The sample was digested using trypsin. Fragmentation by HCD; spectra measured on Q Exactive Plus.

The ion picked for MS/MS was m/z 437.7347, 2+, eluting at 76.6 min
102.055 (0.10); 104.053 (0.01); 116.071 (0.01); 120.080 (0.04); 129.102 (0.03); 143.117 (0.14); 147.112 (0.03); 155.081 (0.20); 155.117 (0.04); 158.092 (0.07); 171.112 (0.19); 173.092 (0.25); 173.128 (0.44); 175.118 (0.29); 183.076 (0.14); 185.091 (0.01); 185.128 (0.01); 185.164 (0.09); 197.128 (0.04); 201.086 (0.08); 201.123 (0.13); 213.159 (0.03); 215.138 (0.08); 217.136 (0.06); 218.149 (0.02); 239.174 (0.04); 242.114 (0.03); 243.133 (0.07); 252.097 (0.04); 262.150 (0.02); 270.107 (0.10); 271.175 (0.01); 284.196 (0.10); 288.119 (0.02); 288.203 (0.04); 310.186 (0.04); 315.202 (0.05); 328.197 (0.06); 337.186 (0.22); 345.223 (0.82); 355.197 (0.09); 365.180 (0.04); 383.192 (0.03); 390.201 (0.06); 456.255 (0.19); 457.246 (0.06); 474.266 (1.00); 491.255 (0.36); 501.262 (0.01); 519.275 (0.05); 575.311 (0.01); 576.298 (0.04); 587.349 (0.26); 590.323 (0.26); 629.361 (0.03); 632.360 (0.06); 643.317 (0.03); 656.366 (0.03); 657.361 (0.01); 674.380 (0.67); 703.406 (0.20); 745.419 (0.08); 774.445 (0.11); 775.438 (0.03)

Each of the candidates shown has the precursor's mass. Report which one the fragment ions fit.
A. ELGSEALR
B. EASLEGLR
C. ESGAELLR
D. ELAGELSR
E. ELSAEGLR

Option B, EASLEGLR.

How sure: near certain, 99%
Interpreted peaks:
  102.055 a1
  143.117 int(GL-28)
  158.092 y1-17
  171.112 int(GL)
  173.092 a2
  173.128 int(SL-28)
  175.118 y1
  183.076 b2-18
  201.086 b2
  201.123 int(SL)
  215.138 int(LE-28)
  243.133 int(LE)
  270.107 b3-18
  271.175 y2-17
  288.119 b3
  288.203 y2
  328.197 y3-17
  345.223 y3
  383.192 b4-18
  456.255 y4-18
  474.266 y4
  587.349 y5
  656.366 y6-18
  657.361 y6-17
  674.380 y6
  745.419 y7